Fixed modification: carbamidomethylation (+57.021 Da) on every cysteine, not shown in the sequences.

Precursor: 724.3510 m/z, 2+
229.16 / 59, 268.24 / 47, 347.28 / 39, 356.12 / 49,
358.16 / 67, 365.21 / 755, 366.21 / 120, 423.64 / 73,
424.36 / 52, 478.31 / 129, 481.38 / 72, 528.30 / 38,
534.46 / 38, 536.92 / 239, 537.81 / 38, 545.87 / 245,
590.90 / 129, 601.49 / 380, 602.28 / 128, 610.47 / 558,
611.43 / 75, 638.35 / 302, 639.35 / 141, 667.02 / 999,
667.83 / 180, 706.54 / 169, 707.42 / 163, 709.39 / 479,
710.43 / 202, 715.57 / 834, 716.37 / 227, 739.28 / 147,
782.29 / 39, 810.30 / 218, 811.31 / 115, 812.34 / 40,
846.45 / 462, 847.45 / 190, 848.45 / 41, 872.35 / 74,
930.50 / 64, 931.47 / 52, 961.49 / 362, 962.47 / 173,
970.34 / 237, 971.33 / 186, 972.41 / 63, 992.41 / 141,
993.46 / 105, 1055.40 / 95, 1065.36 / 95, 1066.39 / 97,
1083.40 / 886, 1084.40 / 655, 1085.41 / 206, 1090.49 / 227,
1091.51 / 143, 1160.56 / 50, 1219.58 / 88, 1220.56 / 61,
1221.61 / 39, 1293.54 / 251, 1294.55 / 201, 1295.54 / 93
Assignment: DLEEDHACIPIK[Label:13C(6)15N(2)]
Reliability: 99%
Mods: a heavy SILAC label on K12 | Elemental formula: C55[13C]6H98N14[15N]2O22S | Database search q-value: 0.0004 | Measured neutral mass: 1446.687 Da | Stretches of unproven order: none
Peak annotations:
229.16,b2
268.24,y2
347.28,y3-H2O
358.16,b3
365.21,y3
366.21,y3 isotope
423.64,y7^2
478.31,y4
481.38,y8^2
536.92,y9-H2O^2
545.87,y9^2
590.90,b10^2
601.49,y10-H2O^2
610.47,y10^2
638.35,y5
639.35,y5 isotope
667.02,y11^2
709.39,y6
710.43,y6 isotope
715.57,precursor-H2O^2
739.28,b6
782.29,a7
810.30,b7
811.31,b7 isotope
846.45,y7
847.45,y7 isotope
961.49,y8
962.47,y8 isotope
970.34,b8
971.33,b8 isotope
1055.40,a9
1065.36,b9-H2O
1083.40,b9
1084.40,b9 isotope
1090.49,y9
1091.51,y9 isotope
1219.58,y10
1220.56,y10 isotope
1293.54,b11
1294.55,b11 isotope

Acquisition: The sample derives from Homo sapiens. Proteolysis: trypsin. These spectra were measured on LTQ Orbitrap Velos. Fragment m/z values are accurate only to about 0.5.